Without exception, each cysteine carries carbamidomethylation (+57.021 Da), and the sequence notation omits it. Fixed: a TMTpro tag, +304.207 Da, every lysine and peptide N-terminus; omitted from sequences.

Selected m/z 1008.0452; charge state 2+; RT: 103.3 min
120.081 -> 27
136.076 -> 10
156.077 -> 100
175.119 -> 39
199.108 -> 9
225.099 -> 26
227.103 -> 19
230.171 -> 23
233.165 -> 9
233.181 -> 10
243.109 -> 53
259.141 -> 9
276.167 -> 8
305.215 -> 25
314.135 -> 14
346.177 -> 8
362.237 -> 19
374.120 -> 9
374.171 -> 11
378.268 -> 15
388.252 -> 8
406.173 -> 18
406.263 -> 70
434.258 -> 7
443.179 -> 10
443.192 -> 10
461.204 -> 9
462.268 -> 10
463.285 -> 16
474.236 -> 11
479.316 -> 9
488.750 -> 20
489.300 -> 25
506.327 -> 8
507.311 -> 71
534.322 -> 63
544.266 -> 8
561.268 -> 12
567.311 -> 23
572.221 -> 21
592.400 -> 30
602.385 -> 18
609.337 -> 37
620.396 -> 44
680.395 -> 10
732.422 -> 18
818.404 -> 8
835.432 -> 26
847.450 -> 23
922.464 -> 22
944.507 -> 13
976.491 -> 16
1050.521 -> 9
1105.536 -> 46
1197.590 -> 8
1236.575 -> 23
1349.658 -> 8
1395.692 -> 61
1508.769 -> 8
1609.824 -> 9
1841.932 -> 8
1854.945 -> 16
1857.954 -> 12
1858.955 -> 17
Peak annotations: 175.119 y1 +R; 276.167 y2 +T; 462.268 y4 +SV; 609.337 y5 +F; 835.432 y7 +PE; 922.464 y8 +S; 1050.521 y9 +Q; 1197.590 y10 +F; 1395.692 y12 +PT; 1508.769 y13 +L; 1609.824 y14 +T; 406.263 b1 +T; 507.311 b2 +T; 620.396 b3 +L; 259.141 y2-NH3; 818.404 y7-NH3; 489.300 b2-H2O; 602.385 b3-H2O; 378.268 a1; 479.316 a2; 592.400 a3; 199.108 internal PT; 227.103 internal PE; 314.135 internal SPE; 346.177 internal PTF; 374.171 internal PEF; 461.204 internal SPEF; 474.236 internal PTFQ; 561.268 internal PTFQS; 120.081 F immonium; 305.215 whole tag
Plausible peptides:
  TTLPTFQSPEFSVTR (confidence 99%)
Mods: only the fixed ones
Monoisotopic mass: 2014.0696 Da
Precursor error: +3.1 ppm
Order not shown by the fragments: P4-T5, P9-E10, S12-V13

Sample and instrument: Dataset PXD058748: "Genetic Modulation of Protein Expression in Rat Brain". Organism: Rattus norvegicus. Experimental condition: material: whole brain. Digestion enzyme: trypsin. Instrument = Orbitrap Fusion; fragmentation = HCD.